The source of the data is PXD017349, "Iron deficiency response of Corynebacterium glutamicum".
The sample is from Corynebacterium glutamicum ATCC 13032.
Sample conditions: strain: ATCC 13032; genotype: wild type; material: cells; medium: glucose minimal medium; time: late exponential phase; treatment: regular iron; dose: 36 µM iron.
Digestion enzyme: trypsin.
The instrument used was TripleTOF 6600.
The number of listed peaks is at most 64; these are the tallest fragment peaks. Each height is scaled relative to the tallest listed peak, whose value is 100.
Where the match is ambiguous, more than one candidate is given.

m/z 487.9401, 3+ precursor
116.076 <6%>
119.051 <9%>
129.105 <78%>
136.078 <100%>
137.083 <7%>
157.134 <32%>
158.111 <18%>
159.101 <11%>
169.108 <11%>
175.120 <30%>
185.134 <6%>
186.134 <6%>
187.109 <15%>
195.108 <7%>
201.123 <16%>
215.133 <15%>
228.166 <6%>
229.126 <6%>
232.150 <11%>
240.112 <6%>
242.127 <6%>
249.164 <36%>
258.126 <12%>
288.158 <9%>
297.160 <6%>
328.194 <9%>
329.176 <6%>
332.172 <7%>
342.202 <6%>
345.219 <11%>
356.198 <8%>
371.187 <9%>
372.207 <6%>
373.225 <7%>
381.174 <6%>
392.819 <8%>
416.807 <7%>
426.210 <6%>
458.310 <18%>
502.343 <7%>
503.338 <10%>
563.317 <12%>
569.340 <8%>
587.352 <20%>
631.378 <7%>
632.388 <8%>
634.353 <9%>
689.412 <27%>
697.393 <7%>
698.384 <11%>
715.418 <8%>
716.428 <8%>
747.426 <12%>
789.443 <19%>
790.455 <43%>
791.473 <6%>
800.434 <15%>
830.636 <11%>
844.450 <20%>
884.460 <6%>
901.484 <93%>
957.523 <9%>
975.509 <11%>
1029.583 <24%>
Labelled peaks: {"y1": 175.120, "y3": 345.219, "y4": 458.310, "y5": 587.352, "y6": 715.418, "y7": 844.450, "y8": 901.484, "y9": 1029.583, "y3-17": 328.194, "y5-18": 569.340, "y6-18": 697.393, "y6-17": 698.384, "y8-17": 884.460, "a2": 249.164, "immonium Y": 136.078, "immonium Y M+1": 137.083}
Proposed peptide: YLGVKGEQELLGR (very high)
PTMs: none
Bond coverage: 8 of 12
Protein match: Thioredoxin reductase (Cgl3090, Q8NL59)
Organism: Corynebacterium glutamicum